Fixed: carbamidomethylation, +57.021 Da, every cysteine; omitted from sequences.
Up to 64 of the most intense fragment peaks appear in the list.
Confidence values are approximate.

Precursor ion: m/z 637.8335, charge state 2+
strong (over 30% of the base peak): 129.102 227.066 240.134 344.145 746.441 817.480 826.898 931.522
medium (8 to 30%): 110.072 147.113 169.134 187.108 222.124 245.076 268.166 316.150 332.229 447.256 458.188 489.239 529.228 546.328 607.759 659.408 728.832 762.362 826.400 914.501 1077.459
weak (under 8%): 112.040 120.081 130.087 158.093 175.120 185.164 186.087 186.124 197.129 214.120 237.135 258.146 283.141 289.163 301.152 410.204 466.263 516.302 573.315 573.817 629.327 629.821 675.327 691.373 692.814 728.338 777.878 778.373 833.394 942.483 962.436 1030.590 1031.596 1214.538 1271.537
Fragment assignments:
- 129.102: y1-H2O
- 130.087: y1-NH3
- 147.113: y1
- 158.093: internal NA-CO
- 186.087: internal NA
- 186.124: internal GK
- 214.120: internal VN
- 227.066: b2-H2O
- 245.076: b2
- 301.152: internal DGK
- 316.150: a3
- 332.229: y3
- 344.145: b3
- 447.256: y4
- 458.188: b4
- 466.263: y9²⁺
- 529.228: b5
- 546.328: y5
- 573.315: y11²⁺
- 573.817: y11²⁺ 13C
- 659.408: y6
- 746.441: y7
- 817.480: y8
- 914.501: y9-NH3
- 931.522: y9
- 1030.590: y10
- 1031.596: y10 13C
Peptide call: (ac)-SDVNASLVDGKK
Confidence: near certain, 99%
Formula: C53H91N15O21 | Calculated mass: 1273.6514 Da | Explained intensity: 60% | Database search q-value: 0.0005 | Protein: dTDP-L-rhamnose 4-epimerase (wbiB, Q2SYH7) | Taxon: Burkholderia thailandensis | Precursor neutral mass: 1273.652 Da

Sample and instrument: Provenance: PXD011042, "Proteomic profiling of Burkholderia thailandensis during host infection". The study covers Homo sapiens and Burkholderia thailandensis. Recorded for this sample: extract: total lysate (input); fraction: gel band 9. The protease here was trypsin. Analysis was carried out on Q Exactive.